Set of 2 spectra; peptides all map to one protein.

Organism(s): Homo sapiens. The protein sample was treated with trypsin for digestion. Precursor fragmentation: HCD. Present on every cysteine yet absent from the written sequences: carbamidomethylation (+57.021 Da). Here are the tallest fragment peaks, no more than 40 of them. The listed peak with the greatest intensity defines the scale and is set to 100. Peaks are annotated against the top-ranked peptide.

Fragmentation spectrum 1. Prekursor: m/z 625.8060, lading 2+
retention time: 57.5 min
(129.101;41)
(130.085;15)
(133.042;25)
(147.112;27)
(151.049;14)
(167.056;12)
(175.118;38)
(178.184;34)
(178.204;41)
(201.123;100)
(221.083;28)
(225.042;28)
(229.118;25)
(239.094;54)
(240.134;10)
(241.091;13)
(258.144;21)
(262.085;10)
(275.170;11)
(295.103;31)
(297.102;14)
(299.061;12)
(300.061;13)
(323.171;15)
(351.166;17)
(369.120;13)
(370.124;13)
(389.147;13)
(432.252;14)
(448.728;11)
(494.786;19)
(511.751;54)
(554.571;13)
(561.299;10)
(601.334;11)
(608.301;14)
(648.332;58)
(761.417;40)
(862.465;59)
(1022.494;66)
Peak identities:
immonium C(cam): 133.042
y1+: 175.118
a2+: 201.123
b2+: 229.118
EK-H2O internal: 240.134
EK internal: 258.144
CT internal: 262.085
b3+: 389.147
y3+: 432.252
y8++: 511.751
y4+: 561.299
y5+: 648.332
y6+: 761.417
y7+: 862.465
y8+: 1022.494
Top candidate: DICTLSEKER [0.99]

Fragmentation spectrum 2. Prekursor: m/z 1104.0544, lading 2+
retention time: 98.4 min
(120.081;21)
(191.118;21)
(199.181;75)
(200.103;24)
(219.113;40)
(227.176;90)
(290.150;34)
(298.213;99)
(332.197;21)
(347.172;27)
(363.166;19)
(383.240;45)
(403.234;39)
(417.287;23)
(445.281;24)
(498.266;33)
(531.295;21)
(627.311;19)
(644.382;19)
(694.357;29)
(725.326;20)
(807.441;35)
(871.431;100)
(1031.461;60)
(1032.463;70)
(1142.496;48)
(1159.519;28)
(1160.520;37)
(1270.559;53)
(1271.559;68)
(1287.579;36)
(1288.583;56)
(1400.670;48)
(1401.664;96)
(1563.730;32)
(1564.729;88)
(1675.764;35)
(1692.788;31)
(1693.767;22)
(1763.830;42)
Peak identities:
immonium F: 120.081
AF-CO internal: 191.118
a2+: 199.181
AQ internal: 200.103
AF internal: 219.113
b2+: 227.176
AFA internal: 290.150
b3+: 298.213
IAF internal: 332.197
FAQ internal: 347.172
AQY internal: 363.166
y3+: 383.240
IAFA internal: 403.234
a4+: 417.287
b4+: 445.281
y4+: 498.266
y5+: 627.311
b6+: 644.382
PFEDHV internal: 725.326
b7+: 807.441
y7+: 871.431
y8+: 1031.461
y8+ isotope: 1032.463
y9-NH3+: 1142.496
y9+: 1159.519
y9+ isotope: 1160.520
y10-NH3+: 1270.559
y10-NH3+ isotope: 1271.559
y10+: 1287.579
y10+ isotope: 1288.583
y11+: 1400.670
y12+: 1563.730
Top candidate: LIAFAQYLQQCPFEDHVK [0.99]

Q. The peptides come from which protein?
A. Albumin (ALB, P02768).

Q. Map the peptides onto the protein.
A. LIAFAQYLQQCPFEDHVK (48-65), DICTLSEKER (536-545).

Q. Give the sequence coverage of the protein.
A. The peptides include 28 of the 609 residues of the protein (5%).